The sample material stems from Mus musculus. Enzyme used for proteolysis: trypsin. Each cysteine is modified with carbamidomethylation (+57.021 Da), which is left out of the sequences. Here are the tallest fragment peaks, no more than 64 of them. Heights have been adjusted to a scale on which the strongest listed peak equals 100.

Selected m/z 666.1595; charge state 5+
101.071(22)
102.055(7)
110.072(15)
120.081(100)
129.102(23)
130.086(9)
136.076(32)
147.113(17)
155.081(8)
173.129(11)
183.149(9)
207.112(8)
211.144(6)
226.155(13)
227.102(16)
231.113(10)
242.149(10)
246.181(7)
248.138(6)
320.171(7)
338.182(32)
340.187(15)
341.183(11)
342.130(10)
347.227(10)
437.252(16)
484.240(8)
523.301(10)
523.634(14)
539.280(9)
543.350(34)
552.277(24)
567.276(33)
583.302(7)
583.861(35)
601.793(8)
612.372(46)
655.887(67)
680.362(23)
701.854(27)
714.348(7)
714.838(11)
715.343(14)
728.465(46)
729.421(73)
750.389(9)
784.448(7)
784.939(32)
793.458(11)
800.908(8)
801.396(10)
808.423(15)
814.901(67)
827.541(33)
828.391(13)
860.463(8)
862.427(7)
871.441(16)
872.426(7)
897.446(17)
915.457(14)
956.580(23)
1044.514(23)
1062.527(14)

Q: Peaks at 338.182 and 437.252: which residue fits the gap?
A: They sit 99.070 apart, and that matches valine (V) (residue mass 99.068).

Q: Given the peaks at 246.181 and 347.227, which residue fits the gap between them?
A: The residue matching the gap of 101.046 is threonine (T), residue mass 101.048.

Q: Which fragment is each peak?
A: 147.113 (y1) | 246.181 (y2) | 347.227 (y3) | 543.350 (y5) | 728.465 (y7) | 827.541 (y8) | 956.580 (y9) | 583.861 (y11 2+) | 612.372 (y12 2+) | 655.887 (y13 2+) | 729.421 (y14 2+) | 793.458 (y15 2+) | 338.182 (b3) | 437.252 (b4) | 552.277 (b5) | 915.457 (b8) | 1062.527 (b9) | 701.854 (b12 2+) | 814.901 (b14 2+) | 871.441 (b15 2+) | 129.102 (y1-H2O) | 130.086 (y1-NH3) | 784.448 (y15-H2O 2+) | 784.939 (y15-NH3 2+) | 320.171 (b3-H2O) | 897.446 (b8-H2O) | 1044.514 (b9-H2O) | 173.129 (a2) | 155.081 (internal GP) | 183.149 (internal PL-CO) | 211.144 (internal PL) | 226.155 (internal PK) | 227.102 (internal PE) | 242.149 (internal IQ) | 340.187 (internal PEI) | 341.183 (internal PKD) | 342.130 (internal DPE) | 567.276 (internal PKDPE) | 680.362 (internal PKDPEI) | 101.071 (imm. Q) | 102.055 (imm. E) | 110.072 (imm. H) | 120.081 (imm. F) | 136.076 (imm. Y)

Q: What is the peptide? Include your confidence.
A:
1) SIHVDIYSFPKDPEIQFSGPLEVGKPVTVK (0.98)

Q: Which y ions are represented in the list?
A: y1, y2, y3, y5, y7, y8, y9, y11, y12, y13, y14 and y15.